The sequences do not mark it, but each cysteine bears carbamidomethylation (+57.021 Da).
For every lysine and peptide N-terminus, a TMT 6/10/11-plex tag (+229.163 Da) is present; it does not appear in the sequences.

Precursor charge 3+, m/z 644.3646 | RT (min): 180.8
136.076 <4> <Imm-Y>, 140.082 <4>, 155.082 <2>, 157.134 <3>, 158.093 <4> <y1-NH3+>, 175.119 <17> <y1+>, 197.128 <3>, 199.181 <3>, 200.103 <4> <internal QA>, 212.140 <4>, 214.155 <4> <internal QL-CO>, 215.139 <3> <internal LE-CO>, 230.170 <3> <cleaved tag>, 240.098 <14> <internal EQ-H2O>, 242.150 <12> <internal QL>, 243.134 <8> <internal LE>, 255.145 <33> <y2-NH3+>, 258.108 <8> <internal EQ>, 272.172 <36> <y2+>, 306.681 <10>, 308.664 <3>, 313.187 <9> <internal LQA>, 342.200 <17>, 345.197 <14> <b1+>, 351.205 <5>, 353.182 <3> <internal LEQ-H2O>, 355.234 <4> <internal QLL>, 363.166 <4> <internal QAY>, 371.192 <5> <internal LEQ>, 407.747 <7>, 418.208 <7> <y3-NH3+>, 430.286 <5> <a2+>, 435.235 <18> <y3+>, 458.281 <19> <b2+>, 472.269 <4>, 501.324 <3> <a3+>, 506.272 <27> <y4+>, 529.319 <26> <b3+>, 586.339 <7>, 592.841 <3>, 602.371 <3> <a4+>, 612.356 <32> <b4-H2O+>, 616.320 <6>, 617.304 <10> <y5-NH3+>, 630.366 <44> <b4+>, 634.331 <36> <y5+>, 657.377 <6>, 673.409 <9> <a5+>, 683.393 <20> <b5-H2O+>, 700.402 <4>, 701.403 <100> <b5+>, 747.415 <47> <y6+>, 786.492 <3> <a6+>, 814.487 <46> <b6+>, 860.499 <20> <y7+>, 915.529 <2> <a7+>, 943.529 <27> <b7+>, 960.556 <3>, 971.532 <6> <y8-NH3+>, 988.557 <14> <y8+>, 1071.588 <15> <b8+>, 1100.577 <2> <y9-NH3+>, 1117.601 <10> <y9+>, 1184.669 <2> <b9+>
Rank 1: DLATALEQLLQAYPR
Confidence: 99%
Modified residues: only the fixed ones | Theoretical neutral mass: 1930.0727 Da | Explained intensity: 89% | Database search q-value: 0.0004 | Protein: BH3-interacting domain death agonist (BID, P55957) | Residues: 126-140 | Neutral mass: 1930.072 Da

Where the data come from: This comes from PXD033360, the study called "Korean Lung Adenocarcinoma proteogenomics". The biological material was derived from Homo sapiens. Recorded for this sample: material: lung tissue; clinical group: never-smoker lung adenocarcinoma without EGFR or ALK alteration; extract: tryptic peptides, high-pH reversed-phase fraction, global proteome; fraction: 2. Protein cleavage by trypsin. Precursors were fragmented using HCD; instrument: Q Exactive.